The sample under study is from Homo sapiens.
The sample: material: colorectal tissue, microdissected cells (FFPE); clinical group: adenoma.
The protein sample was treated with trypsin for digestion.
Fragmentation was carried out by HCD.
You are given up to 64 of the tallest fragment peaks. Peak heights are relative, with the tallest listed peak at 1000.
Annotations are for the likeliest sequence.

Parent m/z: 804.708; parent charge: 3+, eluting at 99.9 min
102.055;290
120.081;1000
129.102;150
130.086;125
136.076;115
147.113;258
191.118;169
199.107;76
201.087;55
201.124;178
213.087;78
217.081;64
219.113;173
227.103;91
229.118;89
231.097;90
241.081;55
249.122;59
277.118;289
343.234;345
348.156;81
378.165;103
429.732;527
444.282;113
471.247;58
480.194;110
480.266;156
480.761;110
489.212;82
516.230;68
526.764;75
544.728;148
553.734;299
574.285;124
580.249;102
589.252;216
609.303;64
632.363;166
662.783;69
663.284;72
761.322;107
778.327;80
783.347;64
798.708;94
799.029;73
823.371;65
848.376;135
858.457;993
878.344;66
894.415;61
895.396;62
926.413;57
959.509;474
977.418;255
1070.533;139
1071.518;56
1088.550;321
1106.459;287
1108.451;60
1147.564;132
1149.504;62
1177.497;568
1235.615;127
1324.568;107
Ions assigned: 147.113 -> y1+; 343.234 -> y3+; 444.282 -> y4+; 632.363 -> y6+; 858.457 -> y8+; 429.732 -> y8++; 959.509 -> y9+; 1088.550 -> y10+; 1235.615 -> y11+; 229.118 -> b2+; 848.376 -> b8+; 977.418 -> b9+; 489.212 -> b9++; 1106.459 -> b10+; 553.734 -> b10++; 1177.497 -> b11+; 589.252 -> b11++; 1324.568 -> b12+; 662.783 -> b12++; 129.102 -> y1-H2O+; 130.086 -> y1-NH3+; 471.247 -> y9-H2O++; 1070.533 -> y10-H2O+; 1071.518 -> y10-NH3+; 609.303 -> y11-H2O++; 544.728 -> b10-H2O++; 580.249 -> b11-H2O++; 201.124 -> a2+; 1149.504 -> a11+; 798.708 -> precursor-H2O+++; 799.029 -> precursor-NH3+++; 191.118 -> internal-AF-CO; 199.107 -> internal-TP; 201.087 -> internal-EA; 213.087 -> internal-ET-H2O; 217.081 -> internal-SE; 219.113 -> internal-AF; 227.103 -> internal-PE; 231.097 -> internal-ET; 249.122 -> internal-FE-CO; 277.118 -> internal-FE; 348.156 -> internal-EAF; 378.165 -> internal-FET; 516.230 -> internal-PESTT; 102.055 -> imm E; 120.081 -> imm F; 663.284 -> b12++ M+1
What it could be:
#1 DLSRSSDSEEAFETPESTTPVK	99%
PTMs: none
Monoisotopic mass: 2411.0976 Da
Measured neutral mass: 2411.102 Da
Order not shown by the fragments: D1-L2, S3-S8, P15-E16, S17-T18, P20-V21